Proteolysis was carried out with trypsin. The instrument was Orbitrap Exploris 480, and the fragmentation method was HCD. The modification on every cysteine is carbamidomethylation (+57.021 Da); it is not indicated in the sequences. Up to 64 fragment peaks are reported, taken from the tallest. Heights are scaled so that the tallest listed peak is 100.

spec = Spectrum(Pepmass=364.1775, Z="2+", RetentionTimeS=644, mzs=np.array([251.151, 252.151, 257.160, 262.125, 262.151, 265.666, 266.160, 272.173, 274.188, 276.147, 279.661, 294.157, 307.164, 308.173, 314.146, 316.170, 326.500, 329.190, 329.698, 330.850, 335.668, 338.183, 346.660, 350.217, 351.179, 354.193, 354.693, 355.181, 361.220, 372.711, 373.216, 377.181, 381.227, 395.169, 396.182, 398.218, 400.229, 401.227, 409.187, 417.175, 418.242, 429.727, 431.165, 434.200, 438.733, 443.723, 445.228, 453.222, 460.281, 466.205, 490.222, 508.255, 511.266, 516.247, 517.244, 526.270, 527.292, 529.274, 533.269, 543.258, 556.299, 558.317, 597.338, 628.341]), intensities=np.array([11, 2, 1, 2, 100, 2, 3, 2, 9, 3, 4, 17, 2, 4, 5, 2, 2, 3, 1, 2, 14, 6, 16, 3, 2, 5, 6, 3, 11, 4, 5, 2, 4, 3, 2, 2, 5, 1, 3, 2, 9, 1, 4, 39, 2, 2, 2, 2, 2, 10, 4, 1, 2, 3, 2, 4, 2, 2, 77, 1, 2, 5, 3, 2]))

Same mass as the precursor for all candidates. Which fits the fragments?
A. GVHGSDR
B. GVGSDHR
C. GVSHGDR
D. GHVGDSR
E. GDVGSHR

The answer is D, GHVGDSR. Count the b and y ions that match: 5 for A, 1 for B, 1 for C, 8 for D and 1 for E.

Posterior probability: 98%
Fragment annotation: 262.15 is y2 +SR | 377.18 is y3 +D | 434.20 is y4 +G | 533.27 is y5 +V | 335.67 is y6²⁺ +H | 294.16 is b3 +GHV | 351.18 is b4 +G | 466.21 is b5 +D | 417.18 is y4-NH3 | 516.25 is y5-NH3 | 276.15 is b3-H2O | 266.16 is a3 | 409.19 is internal HVGD